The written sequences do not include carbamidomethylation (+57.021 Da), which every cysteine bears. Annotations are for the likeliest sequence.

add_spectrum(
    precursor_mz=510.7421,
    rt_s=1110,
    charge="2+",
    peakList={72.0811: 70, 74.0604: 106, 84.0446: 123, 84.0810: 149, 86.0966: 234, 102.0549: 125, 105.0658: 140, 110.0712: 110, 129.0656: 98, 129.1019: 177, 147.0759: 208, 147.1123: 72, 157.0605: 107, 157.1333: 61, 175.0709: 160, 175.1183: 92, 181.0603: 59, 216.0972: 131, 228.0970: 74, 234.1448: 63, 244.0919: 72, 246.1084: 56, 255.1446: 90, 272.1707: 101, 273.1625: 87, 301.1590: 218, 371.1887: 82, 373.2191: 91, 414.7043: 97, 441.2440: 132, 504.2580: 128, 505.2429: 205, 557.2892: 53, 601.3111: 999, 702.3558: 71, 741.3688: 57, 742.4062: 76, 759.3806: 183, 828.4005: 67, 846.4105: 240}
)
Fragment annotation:
m/z 175.1183: y1
m/z 272.1707: y2
m/z 373.2191: y3
m/z 504.2580: y4
m/z 601.3111: y5
m/z 301.1590: y5++
m/z 702.3558: y6
m/z 759.3806: y7
m/z 846.4105: y8
m/z 175.0709: b2
m/z 255.1446: y2-NH3
m/z 741.3688: y7-H2O
m/z 371.1887: y7-H2O++
m/z 828.4005: y8-H2O
m/z 414.7043: y8-H2O++
m/z 157.0605: b2-H2O
m/z 244.0919: b3-H2O
m/z 147.0759: a2
m/z 228.0970: int SGT-H2O
m/z 246.1084: int SGT
m/z 74.0604: Imm-T
Interpretation: SSSGTPMTPR (99%)
Mods: none; Elemental formula: C40H69N13O16S; Theoretical neutral mass: 1019.4706 Da; Bond coverage: 8 of 9; Organism: Mytilus edulis; Observed mass: 1019.470 Da; Termini: one end was not made by the enzyme; Order not shown by the fragments: none

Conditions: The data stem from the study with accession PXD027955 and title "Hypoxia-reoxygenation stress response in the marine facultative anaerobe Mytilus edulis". Derived from Mytilus edulis. The sample: material: digestive gland mitochondria; extract: phosphoprotein enrichment; treatment: hypoxia-reoxygenation (10 min anoxia, 15 min reoxygenation). Proteins were subjected to digestion with trypsin. The mass spectrometer was Q Exactive.